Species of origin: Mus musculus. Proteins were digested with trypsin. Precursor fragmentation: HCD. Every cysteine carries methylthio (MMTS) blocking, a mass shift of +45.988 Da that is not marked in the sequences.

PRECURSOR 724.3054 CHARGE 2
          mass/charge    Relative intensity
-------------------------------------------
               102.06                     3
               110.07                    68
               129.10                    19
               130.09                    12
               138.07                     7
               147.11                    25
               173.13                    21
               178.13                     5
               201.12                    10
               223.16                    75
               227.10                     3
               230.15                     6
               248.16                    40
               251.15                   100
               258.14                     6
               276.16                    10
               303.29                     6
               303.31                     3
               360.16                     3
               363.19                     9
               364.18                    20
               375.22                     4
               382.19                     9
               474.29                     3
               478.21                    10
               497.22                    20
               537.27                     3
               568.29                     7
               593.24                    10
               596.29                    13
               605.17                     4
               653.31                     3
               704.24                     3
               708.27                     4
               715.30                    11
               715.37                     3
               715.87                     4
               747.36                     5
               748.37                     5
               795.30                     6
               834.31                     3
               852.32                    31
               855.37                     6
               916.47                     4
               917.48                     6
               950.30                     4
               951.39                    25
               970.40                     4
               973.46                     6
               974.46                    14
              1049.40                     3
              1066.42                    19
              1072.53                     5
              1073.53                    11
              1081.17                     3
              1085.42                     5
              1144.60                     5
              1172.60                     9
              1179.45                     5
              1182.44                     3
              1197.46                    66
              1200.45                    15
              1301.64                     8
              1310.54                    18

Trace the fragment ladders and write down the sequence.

The precursor sits at m/z 724.3054 with charge 2+, so the neutral mass is 1446.596 Da.

y series, C-terminal end first, starting from the mass of water plus a proton (19.018):
y1 147.11: +128.09 = K
y2 248.16: +101.05 = T
y3 363.19: +115.03 = D
y4 478.21: +115.02 = D
y5 593.24: +115.03 = D
y6 708.27: +115.03 = D
y7 795.30: +87.03 = S
y8 852.32: +57.02 = G
y9 951.39: +99.07 = V
y10 1066.42: +115.03 = D
y11 1197.46: +131.04 = M
y12 1310.54: +113.08 = L/I
Last y -> MH+ (whole peptide): 137.06 = H

b series, read from the N-terminus, beginning at a proton (1.007):
b2 251.15: +250.14 = possibly H + L/I (order not shown)
b3 382.19: +131.04 = M
b4 497.22: +115.03 = D
b5 596.29: +99.07 = V
b6 653.31: +57.02 = G
b8 855.37: +202.06 = possibly A + M, or D + S (order not shown)
b9 970.40: +115.03 = D
b10 1085.42: +115.02 = D
b11 1200.45: +115.03 = D
Remainder from the last b ion to MH+ minus water: 229.14 = possibly K + T (order not shown)

HLMDVGSDDDDTK matches; calculated mass 1446.593 Da. The ladders do not distinguish L from I.

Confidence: 99%
Matched peaks:
b2: 251.15
a2: 223.16
Imm-H: 110.07
y11: 1197.46
y2: 248.16
y8: 852.32
y1: 147.11
y9: 951.39
b3-H2O: 364.18
b4: 497.22
y10: 1066.42
y1-H2O: 129.10
y12: 1310.54
b11: 1200.45
b5: 596.29
y1-NH3: 130.09
precursor-H2O²⁺: 715.30
y5: 593.24
y4: 478.21
y3: 363.19
b3: 382.19
a5: 568.29
y2-H2O: 230.15
y7: 795.30
b8: 855.37
b10: 1085.42
y11-H2O: 1179.45
b9: 970.40
y6: 708.27
b6: 653.31
y8-H2O: 834.31
b11-H2O: 1182.44
internal-LMD: 360.16
Further peaks fit a co-eluting peptide: RSSSELSPEVVEK [z=2] - y2 276.16, y3 375.22, y4 474.29, b7 747.36, b9 973.46, b10 1072.53